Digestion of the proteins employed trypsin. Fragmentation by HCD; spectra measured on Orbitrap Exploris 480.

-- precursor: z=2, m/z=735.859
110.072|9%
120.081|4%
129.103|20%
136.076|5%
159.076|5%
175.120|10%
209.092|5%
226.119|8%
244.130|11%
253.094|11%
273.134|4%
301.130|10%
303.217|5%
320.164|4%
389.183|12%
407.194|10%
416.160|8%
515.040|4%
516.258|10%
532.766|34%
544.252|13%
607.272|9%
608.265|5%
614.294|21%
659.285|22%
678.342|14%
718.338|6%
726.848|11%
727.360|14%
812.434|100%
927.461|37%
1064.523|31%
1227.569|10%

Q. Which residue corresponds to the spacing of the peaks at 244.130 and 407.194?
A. It works out to 163.064, which fits tyrosine (Y) (residue mass 163.063).

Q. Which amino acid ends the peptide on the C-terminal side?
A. Arginine, i.e. R.

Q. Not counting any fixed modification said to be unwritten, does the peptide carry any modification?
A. No, there is none to report.

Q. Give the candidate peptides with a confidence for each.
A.
- DKYHDPYYLTR | secure, 99%

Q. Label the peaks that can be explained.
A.
y1	175.120
y6	812.434
y7	927.461
y8	1064.523
y8(2+)	532.766
y9	1227.569
y9(2+)	614.294
y10(2+)	678.342
b2	244.130
b3	407.194
b4	544.252
b5	659.285
b2-18	226.119
b3-18	389.183
a4	516.258
p-18(2+)	726.848
int(HD)	253.094
int(YH-28)	273.134
int(YH)	301.130
int(YHD)	416.160
immonium H	110.072
immonium Y	136.076